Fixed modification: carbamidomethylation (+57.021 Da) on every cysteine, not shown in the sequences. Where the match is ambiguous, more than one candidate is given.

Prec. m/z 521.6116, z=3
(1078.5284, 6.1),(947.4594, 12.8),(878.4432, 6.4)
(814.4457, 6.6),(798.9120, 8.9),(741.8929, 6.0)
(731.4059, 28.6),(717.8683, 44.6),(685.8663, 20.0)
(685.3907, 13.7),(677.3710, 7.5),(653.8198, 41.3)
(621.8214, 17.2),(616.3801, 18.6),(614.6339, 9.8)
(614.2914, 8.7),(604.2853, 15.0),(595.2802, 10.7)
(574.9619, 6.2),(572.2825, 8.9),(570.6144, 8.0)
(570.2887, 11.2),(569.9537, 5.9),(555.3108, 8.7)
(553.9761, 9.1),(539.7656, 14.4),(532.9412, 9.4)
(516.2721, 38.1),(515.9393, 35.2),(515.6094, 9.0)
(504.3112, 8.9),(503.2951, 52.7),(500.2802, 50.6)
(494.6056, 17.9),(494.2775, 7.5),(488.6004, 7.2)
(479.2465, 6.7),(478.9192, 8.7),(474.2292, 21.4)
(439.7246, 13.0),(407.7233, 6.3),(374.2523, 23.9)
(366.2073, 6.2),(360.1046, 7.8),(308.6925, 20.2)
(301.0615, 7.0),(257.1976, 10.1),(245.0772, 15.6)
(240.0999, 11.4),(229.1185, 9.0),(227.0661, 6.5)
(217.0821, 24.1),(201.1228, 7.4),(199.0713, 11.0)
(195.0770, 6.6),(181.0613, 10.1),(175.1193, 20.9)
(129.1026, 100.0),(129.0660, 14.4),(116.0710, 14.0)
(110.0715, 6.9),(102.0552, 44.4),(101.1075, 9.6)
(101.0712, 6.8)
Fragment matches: 175.1193 = y1, 374.2523 = y3, 503.2951 = y4, 616.3801 = y5, 308.6925 = y5 2+, 731.4059 = y6, 366.2073 = y6 2+, 878.4432 = y7, 439.7246 = y7 2+, 1078.5284 = y9, 539.7656 = y9 2+, 604.2853 = y10 2+, 653.8198 = y11 2+, 717.8683 = y12 2+, 257.1976 = b2, 129.1026 = b2 2+, 685.3907 = b6, 947.4594 = b8, 474.2292 = b8 2+, 814.4457 = y7-CH4SO, 407.7233 = y7-CH4SO 2+, 595.2802 = y10-H2O 2+, 621.8214 = y11-CH4SO 2+, 685.8663 = y12-CH4SO 2+, 101.1075 = a1, 500.2802 = prec-CH4SO 3+, 515.6094 = prec-H2O 3+, 515.9393 = prec-NH3 3+, 201.1228 = internal VE-CO, 229.1185 = internal VE, 102.0552 = E immonium, 516.2721 = prec-NH3 3+ iso1
Suggested sequence: KKVEAEM[Oxidation]DLEAKR [99%]
Elemental formula: C65H115N19O23S
Calculated monoisotopic mass: 1561.8134 Da
Intensity explained: 70%
Stretches of unproven order: A5-E6, A11-K12

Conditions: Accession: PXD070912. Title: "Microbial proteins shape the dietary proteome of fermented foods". Experimental condition: material: tempeh; extract: SDS lysate, S-Trap tryptic peptides. For digestion, trypsin was used. How were the spectra acquired? On Orbitrap Exploris 480, using HCD.